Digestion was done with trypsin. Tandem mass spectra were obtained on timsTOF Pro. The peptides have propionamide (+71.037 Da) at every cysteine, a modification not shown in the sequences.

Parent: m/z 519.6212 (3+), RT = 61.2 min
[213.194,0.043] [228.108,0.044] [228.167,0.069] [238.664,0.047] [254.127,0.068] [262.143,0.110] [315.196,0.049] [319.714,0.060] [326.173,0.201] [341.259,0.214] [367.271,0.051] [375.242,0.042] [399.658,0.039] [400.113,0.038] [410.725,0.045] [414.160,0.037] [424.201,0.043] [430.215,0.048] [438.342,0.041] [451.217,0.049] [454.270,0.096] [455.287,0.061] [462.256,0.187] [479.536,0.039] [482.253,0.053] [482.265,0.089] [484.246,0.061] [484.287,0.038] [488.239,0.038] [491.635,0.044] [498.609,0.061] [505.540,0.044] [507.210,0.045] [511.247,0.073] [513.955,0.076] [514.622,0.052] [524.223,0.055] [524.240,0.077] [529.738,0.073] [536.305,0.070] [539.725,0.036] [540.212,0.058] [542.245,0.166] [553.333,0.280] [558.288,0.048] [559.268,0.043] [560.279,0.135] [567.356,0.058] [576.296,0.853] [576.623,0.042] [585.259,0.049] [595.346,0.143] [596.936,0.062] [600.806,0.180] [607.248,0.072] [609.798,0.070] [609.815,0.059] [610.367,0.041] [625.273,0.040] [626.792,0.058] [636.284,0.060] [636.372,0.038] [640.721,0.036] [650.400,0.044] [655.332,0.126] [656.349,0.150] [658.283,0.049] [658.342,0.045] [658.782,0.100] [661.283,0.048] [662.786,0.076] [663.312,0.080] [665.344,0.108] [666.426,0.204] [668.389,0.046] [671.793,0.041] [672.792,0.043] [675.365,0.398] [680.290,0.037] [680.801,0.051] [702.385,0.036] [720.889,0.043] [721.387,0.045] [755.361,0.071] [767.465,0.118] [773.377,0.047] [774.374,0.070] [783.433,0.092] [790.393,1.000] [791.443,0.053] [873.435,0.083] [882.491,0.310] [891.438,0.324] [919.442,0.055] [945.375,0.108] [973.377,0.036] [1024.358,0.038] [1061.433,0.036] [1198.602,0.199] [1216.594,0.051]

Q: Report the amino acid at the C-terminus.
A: K = lysine.

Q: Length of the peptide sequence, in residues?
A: Peptide length = 14 residues.

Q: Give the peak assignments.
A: b2 (228.167), y2 (262.143), b3 (341.259), y4 (462.256), p-NH3 3+ (513.955), b5-NH3 (536.305), internal PDLTD (542.245), b5 (553.333), y5-H2O (558.288), y5-NH3 (559.268), y10 2+ (560.279), y5 (576.296), y12-H2O 2+ (656.349), y6-NH3 (658.342), y12 2+ (665.344), b6 (666.426), y6 (675.365), y13-NH3 2+ (720.889), y13-NH3 2+ iso1 (721.387), b7 (767.465), y7-NH3 (773.377), y7 (790.393), y8-H2O (873.435), b8 (882.491), y8 (891.438), y11-H2O (1198.602), y11 (1216.594)

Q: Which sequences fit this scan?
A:
1. VKIPDLTDVNSIDK (99%)

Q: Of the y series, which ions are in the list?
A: y2, y4, y5, y6, y7, y8, y10, y11 and y12.

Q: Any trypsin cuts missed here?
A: The missed-cleavage count is 1, with no cut after K2.